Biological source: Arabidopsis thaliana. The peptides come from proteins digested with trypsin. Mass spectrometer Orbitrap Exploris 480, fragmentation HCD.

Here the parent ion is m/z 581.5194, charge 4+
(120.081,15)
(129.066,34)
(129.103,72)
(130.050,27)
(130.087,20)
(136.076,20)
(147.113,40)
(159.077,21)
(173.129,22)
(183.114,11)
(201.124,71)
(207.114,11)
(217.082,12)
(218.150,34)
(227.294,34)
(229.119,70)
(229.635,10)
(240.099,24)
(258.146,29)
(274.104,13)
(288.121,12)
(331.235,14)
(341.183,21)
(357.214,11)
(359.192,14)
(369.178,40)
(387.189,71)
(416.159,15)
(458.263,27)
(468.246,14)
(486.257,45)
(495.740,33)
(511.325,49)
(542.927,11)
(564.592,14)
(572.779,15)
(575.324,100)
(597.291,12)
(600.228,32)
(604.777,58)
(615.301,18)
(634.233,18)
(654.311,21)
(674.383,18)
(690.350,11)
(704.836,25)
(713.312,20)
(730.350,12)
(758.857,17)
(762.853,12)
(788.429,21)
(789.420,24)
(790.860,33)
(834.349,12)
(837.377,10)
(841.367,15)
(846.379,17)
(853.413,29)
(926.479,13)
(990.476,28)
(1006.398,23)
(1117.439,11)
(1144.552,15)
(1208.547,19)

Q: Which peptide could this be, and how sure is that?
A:
1. VETGVEQGDTVSMHYDPM[+15.9949]IAK (firm, 99%)

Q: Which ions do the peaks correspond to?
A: y1-H2O = 129.103, y1-NH3 = 130.087, immonium Y = 136.076, y1 = 147.113, int TG = 159.077, a2 = 201.124, int DT = 217.082, y2 = 218.150, b2 = 229.119, int TGV = 258.146, int GDT = 274.104, int ETG = 288.121, y3 = 331.235, a4 = 359.192, b4-H2O = 369.178, b4 = 387.189, int HYD = 416.159, a5 = 458.263, b5-H2O = 468.246, b5 = 486.257, y8++ = 495.740, y5-CH4SO = 511.325, y10-CH4SO++ = 572.779, y5 = 575.324, b6-H2O = 597.291, y10++ = 604.777, b6 = 615.301, y11++ = 654.311, y6 = 690.350, y12++ = 704.836, y14-CH4SO++ = 758.857, y7-CH4SO = 789.420, y14++ = 790.860, y15-NH3++ = 846.379, y7 = 853.413, y8-CH4SO = 926.479, y8 = 990.476, y10-CH4SO = 1144.552, y10 = 1208.547

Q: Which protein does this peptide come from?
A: Methylcrotonoyl-CoA carboxylase subunit alpha, mitochondrial (MCCA, Q42523), residues 406 to 426 (not unique: other genes encoding it, 2).

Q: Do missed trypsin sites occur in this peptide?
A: No missed cleavages.

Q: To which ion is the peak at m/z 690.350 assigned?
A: m/z 690.350 is due to y6, that is, the last 6 residues (DPMIAK), charge 1+.

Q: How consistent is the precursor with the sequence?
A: The theoretical m/z is 581.5200, which gives an error of -1.0 ppm.